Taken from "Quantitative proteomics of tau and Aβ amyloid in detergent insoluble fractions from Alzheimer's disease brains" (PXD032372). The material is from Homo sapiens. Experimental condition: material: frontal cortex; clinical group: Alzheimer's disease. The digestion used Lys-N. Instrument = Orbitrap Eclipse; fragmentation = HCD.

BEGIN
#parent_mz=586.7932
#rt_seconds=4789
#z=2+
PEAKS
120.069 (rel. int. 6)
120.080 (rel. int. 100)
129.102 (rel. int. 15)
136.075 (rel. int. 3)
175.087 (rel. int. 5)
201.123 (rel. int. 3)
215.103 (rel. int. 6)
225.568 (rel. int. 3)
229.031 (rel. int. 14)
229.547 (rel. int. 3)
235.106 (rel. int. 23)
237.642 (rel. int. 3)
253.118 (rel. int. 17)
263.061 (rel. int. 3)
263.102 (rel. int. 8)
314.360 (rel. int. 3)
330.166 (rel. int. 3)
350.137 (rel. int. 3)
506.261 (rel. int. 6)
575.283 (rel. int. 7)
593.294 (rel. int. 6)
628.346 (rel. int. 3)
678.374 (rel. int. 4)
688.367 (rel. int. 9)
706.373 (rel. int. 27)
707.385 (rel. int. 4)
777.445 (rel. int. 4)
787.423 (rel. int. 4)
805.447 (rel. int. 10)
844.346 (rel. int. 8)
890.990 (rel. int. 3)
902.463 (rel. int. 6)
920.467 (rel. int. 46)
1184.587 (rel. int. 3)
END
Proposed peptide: KTFESLVDFS (prob. 99%)
Mods: none
Calculated monoisotopic mass: 1171.5761 Da
Backbone bonds with an ion: 5 of 9
Species: Homo sapiens
Order not fixed by the main ion series: K1-E4, F9-S10
Identified fragments: y2 253.118, b4 506.261, b5 593.294, b6 706.373, b7 805.447, b8 920.467, y2-H2O 235.106, y3-H2O 350.137, b5-H2O 575.283, b6-H2O 688.367, b7-H2O 787.423, b8-H2O 902.463, a7 777.445, SL internal 201.123, VD internal 215.103, DF internal 263.102, ESL internal 330.166, immonium F 120.080